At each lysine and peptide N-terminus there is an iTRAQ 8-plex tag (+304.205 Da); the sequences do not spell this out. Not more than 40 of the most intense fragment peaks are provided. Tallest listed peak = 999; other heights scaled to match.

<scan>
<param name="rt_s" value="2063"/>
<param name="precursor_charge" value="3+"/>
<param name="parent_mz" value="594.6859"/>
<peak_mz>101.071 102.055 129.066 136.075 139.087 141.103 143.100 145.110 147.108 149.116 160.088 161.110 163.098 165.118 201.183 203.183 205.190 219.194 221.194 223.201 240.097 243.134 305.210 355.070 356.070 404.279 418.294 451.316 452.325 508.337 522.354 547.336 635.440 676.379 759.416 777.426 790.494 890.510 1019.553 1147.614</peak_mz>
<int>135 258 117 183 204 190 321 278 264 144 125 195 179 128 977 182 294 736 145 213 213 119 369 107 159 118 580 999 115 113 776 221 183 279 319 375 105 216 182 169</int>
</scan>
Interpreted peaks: 451.316 y1 +K; 522.354 y2 +A; 635.440 y3 +L; 418.294 b1 +L; 547.336 b2 +E; 676.379 b3 +E; 777.426 b4 +T; 890.510 b5 +L; 1019.553 b6 +E; 1147.614 b7 +Q; 759.416 b4-18; 101.071 imm. Q; 102.055 imm. E; 305.210 cleaved tag
Leading candidate: LEETLEQLAK
Conf.: more likely than not
Competing matches: LEETIEQLAK (less likely)
These differ only by I and L, which have the same mass.
Measured neutral mass: 1781.036 Da

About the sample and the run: Sample: Acanthochromis polyacanthus. Recorded for this sample: material: whole brain; time: juvenile, 5 weeks old; extract: protein, tryptic peptides, SCX fractionated; mixed channels: control and elevated CO2 (short-term, long-term, inter-generational) for sensitive and tolerant parental phenotypes. Protease used: trypsin. MS/MS acquired on Q Exactive HF.